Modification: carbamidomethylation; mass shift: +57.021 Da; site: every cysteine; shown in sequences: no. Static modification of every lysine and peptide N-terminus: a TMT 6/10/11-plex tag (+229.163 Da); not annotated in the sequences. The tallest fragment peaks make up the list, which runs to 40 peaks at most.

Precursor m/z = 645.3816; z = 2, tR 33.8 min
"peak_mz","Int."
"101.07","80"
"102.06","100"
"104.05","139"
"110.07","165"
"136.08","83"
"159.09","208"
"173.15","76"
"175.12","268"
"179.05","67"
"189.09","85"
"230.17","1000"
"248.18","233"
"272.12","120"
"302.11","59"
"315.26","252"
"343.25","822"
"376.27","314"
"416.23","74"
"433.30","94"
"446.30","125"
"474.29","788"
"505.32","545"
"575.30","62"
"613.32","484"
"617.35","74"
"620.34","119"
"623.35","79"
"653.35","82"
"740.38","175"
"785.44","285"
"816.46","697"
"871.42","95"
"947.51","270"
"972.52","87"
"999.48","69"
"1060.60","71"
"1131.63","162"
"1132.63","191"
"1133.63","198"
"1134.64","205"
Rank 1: LMPVDEK (confidence 0.98)
PTMs: only the fixed ones
Elemental formula: C52[13C]8H102N10[15N]2O16S
Calculated monoisotopic mass: 1288.7467 Da
Bond coverage: 5 of 6
Order taken from the database: P3-V4
Labelled peaks: 102.06 -> imm. E; 104.05 -> imm. M; 230.17 -> tag ion; 315.26 -> a1; 343.25 -> b1; 376.27 -> y1; 446.30 -> a2; 474.29 -> b2; 505.32 -> y2; 620.34 -> y3; 785.44 -> b5; 816.46 -> y5; 947.51 -> y6

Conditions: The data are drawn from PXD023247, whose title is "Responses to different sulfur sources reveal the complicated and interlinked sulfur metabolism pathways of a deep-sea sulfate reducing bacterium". Derived from Oceanidesulfovibrio marinus. Conditions of this sample: run type: fraction series; strain: CS1; material: cells. The digest was prepared with trypsin. Fragmentation: HCD; instrument: Q Exactive Plus.